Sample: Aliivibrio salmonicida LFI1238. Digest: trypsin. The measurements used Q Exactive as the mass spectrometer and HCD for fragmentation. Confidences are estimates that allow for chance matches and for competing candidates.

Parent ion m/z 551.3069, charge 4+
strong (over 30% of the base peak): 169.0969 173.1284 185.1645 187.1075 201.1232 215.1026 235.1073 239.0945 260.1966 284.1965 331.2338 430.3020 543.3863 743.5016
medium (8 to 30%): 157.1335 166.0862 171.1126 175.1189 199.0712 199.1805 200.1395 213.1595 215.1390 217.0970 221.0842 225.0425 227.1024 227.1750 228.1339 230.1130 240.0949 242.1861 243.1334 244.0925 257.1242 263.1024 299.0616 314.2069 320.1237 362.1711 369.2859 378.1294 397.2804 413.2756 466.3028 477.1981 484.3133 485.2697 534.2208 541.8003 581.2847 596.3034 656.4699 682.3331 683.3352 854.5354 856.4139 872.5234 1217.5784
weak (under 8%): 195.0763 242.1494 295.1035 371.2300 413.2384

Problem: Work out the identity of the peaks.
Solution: 260.20 -> y2 | 331.23 -> y3 | 430.30 -> y4 | 543.39 -> y5 | 656.47 -> y6 | 743.50 -> y7 | 215.10 -> b2 | 362.17 -> b3 | 477.20 -> b4 | 534.22 -> b5 | 1217.58 -> b11 | 242.19 -> y2-18 | 314.21 -> y3-17 | 413.28 -> y4-17 | 854.54 -> y8-18 | 484.31 -> y9-18(2+) | 187.11 -> a2 | 171.11 -> VA internal | 173.13 -> SL-28 internal | 185.16 -> LV-28 internal | 199.18 -> LL-28 internal | 200.14 -> NL-28 internal | 201.12 -> SL internal | 213.16 -> LV internal | 215.14 -> LE-28 internal | 227.18 -> LL internal | 228.13 -> NL internal | 235.11 -> DF-28 internal | 242.15 -> QL internal | 243.13 -> LE internal | 244.09 -> EN internal | 257.12 -> GAQ internal | 263.10 -> DF internal | 284.20 -> LVA internal | 320.12 -> FDG internal | 371.23 -> LKE internal | 378.13 -> DFD internal | 397.28 -> LLVA internal | 485.27 -> LKEN internal

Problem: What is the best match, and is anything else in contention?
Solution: VDFDGAQLKENLESLLVALK
Estimated probability: 0.99

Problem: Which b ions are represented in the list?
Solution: b2, b3, b4, b5 and b11.

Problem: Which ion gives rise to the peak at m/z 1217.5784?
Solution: m/z 1217.5784 corresponds to b11, i.e. the first 11 residues (VDFDGAQLKEN), charge 1+.